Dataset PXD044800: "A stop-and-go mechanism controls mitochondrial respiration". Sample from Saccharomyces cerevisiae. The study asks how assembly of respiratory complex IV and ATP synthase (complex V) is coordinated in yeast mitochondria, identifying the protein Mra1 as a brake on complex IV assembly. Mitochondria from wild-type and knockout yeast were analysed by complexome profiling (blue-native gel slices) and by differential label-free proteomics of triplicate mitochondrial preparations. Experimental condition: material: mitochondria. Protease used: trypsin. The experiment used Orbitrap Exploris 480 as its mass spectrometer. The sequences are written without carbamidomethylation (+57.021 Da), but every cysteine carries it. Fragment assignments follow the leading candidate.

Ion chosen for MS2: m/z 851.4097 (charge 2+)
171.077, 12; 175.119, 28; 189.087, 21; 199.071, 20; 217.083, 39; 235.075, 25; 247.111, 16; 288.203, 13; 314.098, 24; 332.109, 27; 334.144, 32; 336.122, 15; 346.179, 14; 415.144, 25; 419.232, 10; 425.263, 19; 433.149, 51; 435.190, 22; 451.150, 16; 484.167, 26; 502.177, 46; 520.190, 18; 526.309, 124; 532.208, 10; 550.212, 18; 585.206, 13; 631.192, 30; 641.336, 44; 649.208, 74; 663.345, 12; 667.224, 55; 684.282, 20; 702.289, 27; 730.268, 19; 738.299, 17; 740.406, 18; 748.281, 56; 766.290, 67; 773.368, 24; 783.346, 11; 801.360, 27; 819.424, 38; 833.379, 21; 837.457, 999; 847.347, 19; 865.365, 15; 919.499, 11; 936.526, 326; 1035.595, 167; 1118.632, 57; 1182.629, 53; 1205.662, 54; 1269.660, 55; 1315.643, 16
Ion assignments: 175.119: y1 +R, 288.203: y2 +I, 425.263: y3 +H, 526.309: y4 +T, 641.336: y5 +D, 740.406: y6 +V, 837.457: y7 +P, 419.232: y7^2, 936.526: y8 +V, 1035.595: y9 +V, 1182.629: y10 +M(+15.99), 1269.660: y11 +S, 217.083: b2 +DT, 332.109: b3 +D, 520.190: b5 +TS, 667.224: b6 +M(+15.99), 766.290: b7 +V, 865.365: b8 +V, 919.499: y8-NH3, 1118.632: y10-CH4SO, 1205.662: y11-CH4SO, 199.071: b2-H2O, 314.098: b3-H2O, 415.144: b4-H2O, 502.177: b5-H2O, 649.208: b6-H2O, 702.289: b7-CH4SO, 748.281: b7-H2O, 801.360: b8-CH4SO, 847.347: b8-H2O, 189.087: a2, 738.299: a7, 235.075: internal SM(+15.99), 247.111: internal M(+15.99)V, 334.144: internal SM(+15.99)V, 336.122: internal TSM(+15.99), 346.179: internal M(+15.99)VV, 435.190: internal TSM(+15.99)V, 451.150: internal DTSM(+15.99), 663.345: internal PVDTHI
Best hit: DTDTSM(+15.99)VVPVDTHIR [firm, 99%]
Mods: oxidation on M6
Error: +0.5 ppm
Backbone bonds with an ion: 13 of 14
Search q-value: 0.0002
From protein: Cytochrome c oxidase subunit 2 (COX2, P00410)
Location: 162-176
Protein's organism: Saccharomyces cerevisiae
Neutral mass: 1700.805 Da